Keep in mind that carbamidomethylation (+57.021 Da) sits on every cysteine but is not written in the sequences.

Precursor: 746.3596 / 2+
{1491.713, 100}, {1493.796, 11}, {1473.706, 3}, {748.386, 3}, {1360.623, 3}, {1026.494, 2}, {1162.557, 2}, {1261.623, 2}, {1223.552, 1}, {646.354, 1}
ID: TEVHESYYK[hydroxyisobutyryl]HL - about even
Measured neutral mass: 1490.705 Da
Ion assignments: 646.354 = y(4), 1162.557 = y(8), 1223.552 = b(9), 1261.623 = y(9), 1360.623 = b(10), 1491.713 = prec

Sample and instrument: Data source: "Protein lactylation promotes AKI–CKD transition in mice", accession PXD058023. In terms of species, the sample is from Mus musculus. Experimental condition: material: kidney. Digestion: trypsin. The instrument was timsTOF Pro. Fragment m/z values are singly charged equivalents where a charge could be assigned, and as recorded otherwise.